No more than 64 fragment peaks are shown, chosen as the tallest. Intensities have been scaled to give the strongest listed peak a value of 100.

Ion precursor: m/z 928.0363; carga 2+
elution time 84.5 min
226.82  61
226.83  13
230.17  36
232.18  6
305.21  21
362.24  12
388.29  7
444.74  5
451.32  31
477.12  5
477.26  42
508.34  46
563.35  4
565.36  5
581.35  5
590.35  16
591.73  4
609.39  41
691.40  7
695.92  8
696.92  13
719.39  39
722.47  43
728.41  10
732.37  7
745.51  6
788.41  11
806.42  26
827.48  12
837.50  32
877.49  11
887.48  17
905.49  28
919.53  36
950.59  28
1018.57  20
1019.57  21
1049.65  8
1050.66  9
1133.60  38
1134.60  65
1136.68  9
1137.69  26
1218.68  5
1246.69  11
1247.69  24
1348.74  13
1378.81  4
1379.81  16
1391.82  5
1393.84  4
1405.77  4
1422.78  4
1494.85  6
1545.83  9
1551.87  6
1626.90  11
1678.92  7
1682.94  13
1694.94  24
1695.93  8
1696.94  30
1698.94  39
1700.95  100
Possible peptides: {"(tmtpro)-GDLESVLDLTGK(tmtpro)": "99%"}
Precursor error: -0.8 ppm
Cleavages seen: 11 of 11
Measured neutral mass: 1854.058 Da
Residues whose order the peaks leave open: none
Assignments:
508.34: y2
722.47: y4
477.26: b2
609.39: y3
719.39: b4
1133.60: b8
837.50: y5
451.32: y1
905.49: b6
950.59: y6
806.42: b5
305.21: whole tag
1019.57: b7 iso1
1018.57: b7
887.48: b6-H2O
590.35: b3
362.24: b1
877.49: a6
788.41: b5-H2O
1246.69: b9
1136.68: y8
1049.65: y7
691.40: a4
1218.68: a9
1378.81: y10

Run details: Peptides were produced with trypsin as the protease. Mass spectrometer: Orbitrap Fusion Lumos.